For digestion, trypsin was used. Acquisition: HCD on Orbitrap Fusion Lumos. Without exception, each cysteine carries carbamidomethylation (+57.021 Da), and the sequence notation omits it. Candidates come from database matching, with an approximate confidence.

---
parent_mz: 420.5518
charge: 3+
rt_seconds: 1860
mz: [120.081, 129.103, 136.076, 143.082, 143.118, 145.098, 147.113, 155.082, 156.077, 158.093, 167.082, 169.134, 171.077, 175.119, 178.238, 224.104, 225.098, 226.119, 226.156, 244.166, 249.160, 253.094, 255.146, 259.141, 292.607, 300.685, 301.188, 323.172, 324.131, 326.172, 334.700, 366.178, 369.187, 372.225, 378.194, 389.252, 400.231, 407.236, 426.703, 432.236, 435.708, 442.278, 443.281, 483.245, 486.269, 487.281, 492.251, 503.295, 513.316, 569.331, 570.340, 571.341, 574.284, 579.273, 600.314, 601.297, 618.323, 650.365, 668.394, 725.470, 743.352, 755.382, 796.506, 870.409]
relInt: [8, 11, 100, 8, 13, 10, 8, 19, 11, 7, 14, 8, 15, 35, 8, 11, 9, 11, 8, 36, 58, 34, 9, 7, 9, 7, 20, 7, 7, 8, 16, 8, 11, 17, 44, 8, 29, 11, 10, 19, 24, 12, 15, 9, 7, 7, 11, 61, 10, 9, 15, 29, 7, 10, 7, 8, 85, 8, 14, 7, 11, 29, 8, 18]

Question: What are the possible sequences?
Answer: {"LYLDHN(deam)NLTR": 0.98}

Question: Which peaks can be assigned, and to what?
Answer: 136.08 = Imm-Y | 158.09 = y1-17 | 175.12 = y1 | 225.10 = internal-DH-28 | 249.16 = a2 | 253.09 = internal-DH | 366.18 = internal-LDH | 369.19 = y6-18^2+ | 378.19 = y6^2+ | 389.25 = y3 | 426.70 = y7-18^2+ | 435.71 = y7^2+ | 483.25 = y8-18^2+ | 486.27 = y4-17 | 492.25 = y8^2+ | 503.30 = y4 | 600.31 = y5-18 | 601.30 = y5-17 | 618.32 = y5 | 755.38 = y6 | 870.41 = y7